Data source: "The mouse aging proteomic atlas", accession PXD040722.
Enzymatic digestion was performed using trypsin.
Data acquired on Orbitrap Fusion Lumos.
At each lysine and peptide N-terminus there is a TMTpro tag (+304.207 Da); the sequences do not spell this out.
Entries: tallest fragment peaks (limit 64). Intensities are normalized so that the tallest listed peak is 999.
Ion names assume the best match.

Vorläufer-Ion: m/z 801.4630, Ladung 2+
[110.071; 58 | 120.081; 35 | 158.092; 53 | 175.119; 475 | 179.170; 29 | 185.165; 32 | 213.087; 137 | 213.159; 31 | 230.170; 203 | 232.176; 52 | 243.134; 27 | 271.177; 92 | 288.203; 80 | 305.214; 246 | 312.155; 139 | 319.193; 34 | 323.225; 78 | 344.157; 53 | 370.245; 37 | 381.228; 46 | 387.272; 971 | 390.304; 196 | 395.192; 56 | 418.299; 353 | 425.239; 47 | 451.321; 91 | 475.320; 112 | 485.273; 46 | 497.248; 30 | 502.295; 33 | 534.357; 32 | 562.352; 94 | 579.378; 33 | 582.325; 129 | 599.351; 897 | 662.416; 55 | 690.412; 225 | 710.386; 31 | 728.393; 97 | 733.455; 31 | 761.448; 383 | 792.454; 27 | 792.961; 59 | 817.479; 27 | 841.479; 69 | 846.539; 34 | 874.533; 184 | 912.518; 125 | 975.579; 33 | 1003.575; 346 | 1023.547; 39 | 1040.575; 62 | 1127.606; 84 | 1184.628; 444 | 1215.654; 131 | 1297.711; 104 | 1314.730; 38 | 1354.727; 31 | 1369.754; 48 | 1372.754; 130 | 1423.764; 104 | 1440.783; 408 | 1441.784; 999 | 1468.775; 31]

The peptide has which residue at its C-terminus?
That is arginine (R).

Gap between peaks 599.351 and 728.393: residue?
Gap: 129.042 | Match: glutamate (E) | Residue mass: 129.043

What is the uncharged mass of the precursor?
1600.911 Da, obtained as 2 × (m/z − 1.00728).

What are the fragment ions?
175.12 y1 +R
288.20 y2 +L
387.27 y3 +V
502.30 y4 +D
599.35 y5 +P
728.39 y6 +E
841.48 y7 +I
912.52 y8 +A
1040.58 y9 +Q
1127.61 y10 +S
1184.63 y11 +G
418.30 b1 +L
475.32 b2 +G
562.35 b3 +S
690.41 b4 +Q
761.45 b5 +A
874.53 b6 +I
1003.58 b7 +E
1215.65 b9 +PD
1314.73 b10 +V
158.09 y1-NH3
271.18 y2-NH3
370.25 y3-NH3
485.27 y4-NH3
582.33 y5-NH3
710.39 y6-H2O
1023.55 y9-NH3
390.30 a1
534.36 a3
662.42 a4
733.46 a5
846.54 a6
975.58 a7
792.45 parent-H2O^2
185.17 int. VL-CO
213.09 int. PD
213.16 int. VL
243.13 int. IE
312.16 int. PDV
344.16 int. GSQA
425.24 int. PDVL
305.21 intact tag

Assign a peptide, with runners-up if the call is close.
LGSQAIEPDVLR
Confidence in the match: secure

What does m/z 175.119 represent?
m/z 175.119 corresponds to y1, i.e. the last residue (R), charge 1+.

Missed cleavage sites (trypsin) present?
Missed sites: 0.

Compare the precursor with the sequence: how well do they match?
The calculated m/z comes out at 801.4627, for an error of +0.3 ppm.

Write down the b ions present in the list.
b1, b2, b3, b4, b5, b6, b7, b9 and b10.